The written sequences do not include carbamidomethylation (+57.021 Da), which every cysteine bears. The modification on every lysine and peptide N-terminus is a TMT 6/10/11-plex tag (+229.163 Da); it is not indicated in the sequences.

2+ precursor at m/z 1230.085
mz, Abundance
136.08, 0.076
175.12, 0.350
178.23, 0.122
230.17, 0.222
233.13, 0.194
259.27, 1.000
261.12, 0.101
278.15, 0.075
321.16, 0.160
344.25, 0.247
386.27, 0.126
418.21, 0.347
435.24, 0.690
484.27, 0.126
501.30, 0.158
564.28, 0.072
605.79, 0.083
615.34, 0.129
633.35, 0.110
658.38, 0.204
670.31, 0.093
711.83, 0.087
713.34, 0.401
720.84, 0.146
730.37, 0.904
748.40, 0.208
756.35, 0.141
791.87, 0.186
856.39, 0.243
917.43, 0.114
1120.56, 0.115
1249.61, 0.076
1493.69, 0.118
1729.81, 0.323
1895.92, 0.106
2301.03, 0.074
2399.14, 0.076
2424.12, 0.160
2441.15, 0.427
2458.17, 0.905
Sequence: RDNDGFFEETAAEIAEPYR
Posterior probability: 0.99
PTMs: only the fixed ones | Chemical formula: C105[13C]4H160N27[15N]O37 | Matched intensity: 62% | Bonds covered: 13 of 18 | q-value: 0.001 | Taxon: Bacillus subtilis
Marked peaks:
imm. Y 136.08
y1 175.12
cleaved tag 230.17
int. PY-CO 233.13
int. PY 261.12
y2-NH3 321.16
b1 386.27
y3-NH3 418.21
y3 435.24
b2-NH3 484.27
b2 501.30
y4 564.28
b3 615.34
b9²⁺ 670.31
b10-H2O²⁺ 711.83
b4-NH3 713.34
b10²⁺ 720.84
b4 730.37
y6 748.40
b11²⁺ 756.35
b12²⁺ 791.87
b13²⁺ 856.39
b6-NH3 917.43
y10 1120.56
y11 1249.61
b11-H2O 1493.69
y15 1729.81

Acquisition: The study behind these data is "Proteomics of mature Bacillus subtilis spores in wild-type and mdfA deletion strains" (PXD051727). Organism(s): Bacillus subtilis PY79. Sample conditions: strain: PY79; material: mature spores; extract: high pH reversed-phase peptide fraction; fraction: 1. The protease used was trypsin. The spectra were recorded on Orbitrap Fusion.